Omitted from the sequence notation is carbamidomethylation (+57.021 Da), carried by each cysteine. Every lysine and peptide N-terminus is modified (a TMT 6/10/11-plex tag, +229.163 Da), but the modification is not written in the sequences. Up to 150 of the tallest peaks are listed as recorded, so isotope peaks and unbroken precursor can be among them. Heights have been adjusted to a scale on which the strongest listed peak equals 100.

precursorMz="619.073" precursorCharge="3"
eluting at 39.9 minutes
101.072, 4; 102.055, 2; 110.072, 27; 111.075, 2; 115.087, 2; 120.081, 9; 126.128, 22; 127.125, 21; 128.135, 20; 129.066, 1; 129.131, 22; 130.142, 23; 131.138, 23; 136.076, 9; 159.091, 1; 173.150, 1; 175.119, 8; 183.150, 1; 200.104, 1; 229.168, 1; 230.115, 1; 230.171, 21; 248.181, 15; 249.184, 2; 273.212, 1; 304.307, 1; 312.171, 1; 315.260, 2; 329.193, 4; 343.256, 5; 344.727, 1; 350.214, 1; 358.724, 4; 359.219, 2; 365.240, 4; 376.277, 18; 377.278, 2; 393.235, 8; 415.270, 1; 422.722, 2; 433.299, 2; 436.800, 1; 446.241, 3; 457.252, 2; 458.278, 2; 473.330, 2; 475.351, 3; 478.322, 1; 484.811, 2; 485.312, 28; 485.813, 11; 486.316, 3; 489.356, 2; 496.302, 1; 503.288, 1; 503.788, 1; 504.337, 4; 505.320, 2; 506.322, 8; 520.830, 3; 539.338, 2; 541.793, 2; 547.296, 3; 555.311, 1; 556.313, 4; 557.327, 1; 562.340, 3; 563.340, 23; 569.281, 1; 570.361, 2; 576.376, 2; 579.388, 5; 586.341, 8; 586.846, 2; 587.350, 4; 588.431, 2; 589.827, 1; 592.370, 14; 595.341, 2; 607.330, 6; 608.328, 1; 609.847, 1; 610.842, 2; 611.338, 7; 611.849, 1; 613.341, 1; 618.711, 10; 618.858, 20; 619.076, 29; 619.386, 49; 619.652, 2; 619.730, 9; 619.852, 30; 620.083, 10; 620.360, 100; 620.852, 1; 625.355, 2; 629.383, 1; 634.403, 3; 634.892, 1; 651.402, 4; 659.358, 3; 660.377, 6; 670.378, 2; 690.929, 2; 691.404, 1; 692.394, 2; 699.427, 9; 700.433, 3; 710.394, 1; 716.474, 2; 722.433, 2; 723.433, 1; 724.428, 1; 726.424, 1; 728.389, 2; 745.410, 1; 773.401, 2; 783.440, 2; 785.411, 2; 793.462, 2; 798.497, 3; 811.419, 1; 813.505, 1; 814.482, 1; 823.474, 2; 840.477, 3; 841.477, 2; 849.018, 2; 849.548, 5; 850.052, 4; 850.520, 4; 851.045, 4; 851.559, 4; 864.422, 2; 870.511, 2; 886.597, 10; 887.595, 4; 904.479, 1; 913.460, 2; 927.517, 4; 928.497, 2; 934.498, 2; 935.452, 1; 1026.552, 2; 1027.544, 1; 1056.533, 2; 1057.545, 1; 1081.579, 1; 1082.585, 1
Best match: IKGPN[Deamidated]AVQLVK
Confidence: firm
Chemical formula: C77[13C]12H154N17[15N]3O21
Matched intensity: 32%
Bond coverage: 7 of 10
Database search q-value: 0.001
Residues the ladder does not order: K2-N5
What each peak is: 376.277 y1 +K | 475.351 y2 +V | 588.431 y3 +L | 886.597 y6 +AVQ | 343.256 b1 +I | 485.312 b5++ | 520.830 b6++ +A | 570.361 b7++ +V | 634.403 b8++ +Q | 690.929 b9++ +L | 315.260 a1 | 619.076 prec+++ | 101.072 Imm-Q | 230.171 whole tag | 126.128 tag reporter | 127.125 tag reporter | 128.135 tag reporter | 129.131 tag reporter | 130.142 tag reporter | 131.138 tag reporter | 377.278 y1 13C | 485.813 b5++ 13C | 486.316 b5++ 13C2 | 887.595 y6 13C

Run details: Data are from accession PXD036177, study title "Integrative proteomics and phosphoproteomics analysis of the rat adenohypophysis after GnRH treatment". Sample species: Rattus norvegicus. Experimental condition: material: adenohypophysis; multiplexed conditions: negative control and GnRH (gonadorelin) treated. Protease: trypsin. The fragmentation method was HCD, and the measurements were made on Q Exactive HF.